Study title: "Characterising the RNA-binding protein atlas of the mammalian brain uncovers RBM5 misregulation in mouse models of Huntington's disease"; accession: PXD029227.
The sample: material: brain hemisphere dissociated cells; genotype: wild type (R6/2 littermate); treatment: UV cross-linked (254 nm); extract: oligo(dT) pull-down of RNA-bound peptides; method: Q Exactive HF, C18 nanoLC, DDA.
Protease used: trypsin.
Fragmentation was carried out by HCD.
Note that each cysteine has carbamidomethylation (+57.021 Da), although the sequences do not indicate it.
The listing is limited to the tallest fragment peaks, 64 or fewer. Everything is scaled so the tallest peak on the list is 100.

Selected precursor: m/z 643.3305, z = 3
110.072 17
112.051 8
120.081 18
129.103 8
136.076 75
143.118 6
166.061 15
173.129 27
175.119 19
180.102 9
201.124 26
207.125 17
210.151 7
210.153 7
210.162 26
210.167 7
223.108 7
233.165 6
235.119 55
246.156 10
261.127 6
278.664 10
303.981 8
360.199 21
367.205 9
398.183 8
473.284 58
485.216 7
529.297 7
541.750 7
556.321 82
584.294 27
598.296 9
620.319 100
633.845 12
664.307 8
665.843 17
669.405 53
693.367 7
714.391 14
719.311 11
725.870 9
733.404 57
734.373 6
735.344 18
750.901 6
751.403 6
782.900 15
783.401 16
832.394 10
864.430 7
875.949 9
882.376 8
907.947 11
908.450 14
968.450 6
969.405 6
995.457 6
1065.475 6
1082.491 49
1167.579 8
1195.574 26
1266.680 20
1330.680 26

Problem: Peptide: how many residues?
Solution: Its length is 17 residues.

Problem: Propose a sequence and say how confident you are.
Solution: LSYPHPGTDNLLM(ox)LNAR (confidence 0.99)

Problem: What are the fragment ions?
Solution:
H immonium 110.072
Y immonium 136.076
a2 173.129
y1 175.119
b2 201.124
int(PH-CO) 207.125
int(PH) 235.119
y2 246.156
int(LM(ox)) 261.127
y3 360.199
y6++ 367.205
int(YPH) 398.183
y4 473.284
int(SYPH) 485.216
b10++ 541.750
y5-CH4SO 556.321
b5 598.296
y5 620.319
y12-CH4SO++ 633.845
y12++ 665.843
y6-CH4SO 669.405
y6 733.404
y13++ 734.373
y14-CH4SO++ 750.901
y14-CH4SO++ M+1 751.403
y14++ 782.900
y14++ M+1 783.401
y15++ 864.430
y16-CH4SO++ 875.949
y16++ 907.947
y16++ M+1 908.450
b9 968.450
b10 1082.491
a11 1167.579
b11 1195.574
y12-CH4SO 1266.680
y12 1330.680

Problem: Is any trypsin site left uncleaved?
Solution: None were missed.

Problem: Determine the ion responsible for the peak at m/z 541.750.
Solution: m/z: 541.750 | Ion: b10++ | Description: the first 10 residues (LSYPHPGTDN), charge 2+